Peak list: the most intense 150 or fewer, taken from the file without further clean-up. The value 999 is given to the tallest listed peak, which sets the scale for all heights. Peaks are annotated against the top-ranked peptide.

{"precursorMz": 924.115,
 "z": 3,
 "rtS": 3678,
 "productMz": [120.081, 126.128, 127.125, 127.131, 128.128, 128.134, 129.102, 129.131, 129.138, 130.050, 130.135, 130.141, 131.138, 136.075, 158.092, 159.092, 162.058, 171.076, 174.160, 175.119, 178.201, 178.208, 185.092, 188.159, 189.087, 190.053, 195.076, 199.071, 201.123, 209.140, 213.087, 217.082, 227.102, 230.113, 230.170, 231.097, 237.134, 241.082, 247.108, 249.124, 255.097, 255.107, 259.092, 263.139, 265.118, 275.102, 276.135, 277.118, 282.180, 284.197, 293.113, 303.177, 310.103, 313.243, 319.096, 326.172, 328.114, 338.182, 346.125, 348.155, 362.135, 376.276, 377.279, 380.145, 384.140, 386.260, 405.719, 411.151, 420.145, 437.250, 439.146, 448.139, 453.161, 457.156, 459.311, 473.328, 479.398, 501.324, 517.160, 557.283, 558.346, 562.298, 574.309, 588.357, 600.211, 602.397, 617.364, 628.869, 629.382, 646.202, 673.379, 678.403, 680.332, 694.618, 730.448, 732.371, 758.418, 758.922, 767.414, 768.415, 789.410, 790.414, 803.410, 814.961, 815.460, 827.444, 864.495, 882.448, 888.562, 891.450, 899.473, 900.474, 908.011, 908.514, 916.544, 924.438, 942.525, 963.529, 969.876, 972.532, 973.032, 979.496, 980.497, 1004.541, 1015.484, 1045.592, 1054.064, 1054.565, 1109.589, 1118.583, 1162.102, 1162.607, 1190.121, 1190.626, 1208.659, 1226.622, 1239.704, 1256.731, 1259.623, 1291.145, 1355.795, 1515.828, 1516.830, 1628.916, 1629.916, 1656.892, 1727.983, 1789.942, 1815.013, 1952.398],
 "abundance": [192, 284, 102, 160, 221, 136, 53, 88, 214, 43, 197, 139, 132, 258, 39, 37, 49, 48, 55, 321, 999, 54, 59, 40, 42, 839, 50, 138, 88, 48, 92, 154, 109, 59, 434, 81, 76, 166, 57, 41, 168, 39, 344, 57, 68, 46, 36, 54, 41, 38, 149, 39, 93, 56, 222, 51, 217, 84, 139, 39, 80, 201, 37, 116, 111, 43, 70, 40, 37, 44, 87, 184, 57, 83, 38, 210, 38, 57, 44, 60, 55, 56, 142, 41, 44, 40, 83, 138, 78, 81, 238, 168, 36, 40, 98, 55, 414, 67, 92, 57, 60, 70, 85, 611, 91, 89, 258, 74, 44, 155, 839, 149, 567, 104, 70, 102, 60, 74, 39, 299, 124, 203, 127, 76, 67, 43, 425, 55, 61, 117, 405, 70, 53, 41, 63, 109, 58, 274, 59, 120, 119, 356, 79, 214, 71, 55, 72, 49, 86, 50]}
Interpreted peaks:
175.119: y(1)
338.182: y(2)
437.250: y(3)
574.309: y(4)
673.379: y(5)
899.473: y(7)
1256.731: y(8)
628.869: y(8)²⁺
1355.795: y(9)
678.403: y(9)²⁺
1515.828: y(10)
758.418: y(10)²⁺
1628.916: y(11)
814.961: y(11)²⁺
1727.983: y(12)
864.495: y(12)²⁺
1815.013: y(13)
908.011: y(13)²⁺
972.532: y(14)²⁺
1054.064: y(15)²⁺
1118.583: y(16)²⁺
1162.102: y(17)²⁺
1226.622: y(18)²⁺
1291.145: y(19)²⁺
190.053: b(1)
319.096: b(2)
448.139: b(3)
158.092: y(1)-NH3
557.283: y(4)-NH3
882.448: y(7)-NH3
1239.704: y(8)-NH3
963.529: y(14)-H2O²⁺
1109.589: y(16)-H2O²⁺
255.097: b(2)-CH4SO
384.140: b(3)-CH4SO
517.160: b(4)-H2O
600.211: b(5)-CH4SO
646.202: b(5)-H2O
162.058: a(1)
420.145: a(3)
189.087: internal-ES-CO
199.071: internal-ES-H2O
209.140: internal-VH-CO
217.082: internal-ES
227.102: internal-PE
231.097: internal-EE-CO
237.134: internal-VH
241.082: internal-EE-H2O
259.092: internal-EE
263.139: internal-VY
265.118: internal-EY-CO
275.102: internal-EY-H2O
293.113: internal-EY
326.172: internal-PEV
328.114: internal-EES-H2O
346.125: internal-EES
362.135: internal-SEY-H2O
380.145: internal-SEY
562.298: internal-PEVHV
617.364: internal-C(+57.02)VK(+229.16)
730.448: internal-LC(+57.02)VK(+229.16)
136.075: imm Y
230.170: whole tag
126.128: reporter
127.125: reporter
127.131: reporter
128.128: reporter
128.134: reporter
129.131: reporter
129.138: reporter
130.135: reporter
130.141: reporter
131.138: reporter
758.922: y(10)²⁺ iso1
815.460: y(11)²⁺ iso1
900.474: y(7) iso1
908.514: y(13)²⁺ iso1
973.032: y(14)²⁺ iso1
1054.565: y(15)²⁺ iso1
1162.607: y(17)²⁺ iso1
1516.830: y(10) iso1
1629.916: y(11) iso1
Possible peptides:
- (+42.01)-M(+15.99)EESEYESVLC(+57.02)VK(+229.16)PEVHVYR: confident, 99%
Chemical formula: C118[13C]4H189N28[15N]O40S2
Calculated mass: 2769.3193 Da
Protein match: Adaptin ear-binding coat-associated protein 2 (Necap2, Q9D1J1)
Residues: 1-20
Organism: Mus musculus
Observed mass: 2769.323 Da

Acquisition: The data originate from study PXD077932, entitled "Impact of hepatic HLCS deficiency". organism=Mus musculus. Sample details: run type: fraction series; material: liver; genotype: Hlcs floxed; time: 24 h fasted; tmt mix: eGFP-injected control and iCre-injected Hlcs liver knockout; fraction: 18. The protease here was trypsin. Instrument and fragmentation method: Orbitrap Fusion Lumos, HCD.